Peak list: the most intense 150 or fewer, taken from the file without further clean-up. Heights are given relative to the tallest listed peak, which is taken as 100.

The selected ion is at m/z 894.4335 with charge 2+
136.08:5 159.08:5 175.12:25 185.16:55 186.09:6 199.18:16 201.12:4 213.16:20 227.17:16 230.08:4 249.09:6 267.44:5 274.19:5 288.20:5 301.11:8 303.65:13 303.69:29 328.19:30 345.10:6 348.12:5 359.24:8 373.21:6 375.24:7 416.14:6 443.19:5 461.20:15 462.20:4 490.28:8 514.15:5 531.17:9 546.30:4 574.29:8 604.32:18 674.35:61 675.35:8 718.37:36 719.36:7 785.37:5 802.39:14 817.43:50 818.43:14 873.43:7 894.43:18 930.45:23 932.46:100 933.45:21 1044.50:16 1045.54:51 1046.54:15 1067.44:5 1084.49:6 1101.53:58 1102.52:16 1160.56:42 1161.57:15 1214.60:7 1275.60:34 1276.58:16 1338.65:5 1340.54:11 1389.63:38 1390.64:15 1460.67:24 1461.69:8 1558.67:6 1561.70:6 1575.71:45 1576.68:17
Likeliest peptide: LVDANDDIDVNNMALR (confidence 99%)
Mods: none
Mass error: +0.3 ppm
Share of listed intensity explained: 58%
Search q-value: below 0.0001
Stretches of unproven order: L1-V2
Peak labels:
ion	m/z
y8	932.46
a2	185.16
y9	1045.54
y7	817.43
y14	1575.71
y10	1160.56
y12	1389.63
y6	718.37
y11	1275.60
b3	328.19
y1	175.12
y13	1460.67
b2	213.16
y5	604.32
precursor++	894.43
y10 iso1	1161.57
y12 iso1	1390.64
y9 iso1	1046.54
int DAN	301.11
y4	490.28
y3	359.24
y6 iso1	719.36
int AN	186.09
int DAND	416.14
int NDD	345.10
y14-NH3	1558.67
y2	288.20
int ND	230.08

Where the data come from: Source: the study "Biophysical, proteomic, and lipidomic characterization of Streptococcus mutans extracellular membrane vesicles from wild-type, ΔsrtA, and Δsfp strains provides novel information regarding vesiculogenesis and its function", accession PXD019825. The biological source of the sample is Streptococcus mutans serotype C. Sample details: material: cytoplasmic membrane; medium: Terleckyj defined medium; genotype: wild type. Proteins were subjected to digestion with trypsin. The instrument in this experiment was Q Exactive HF.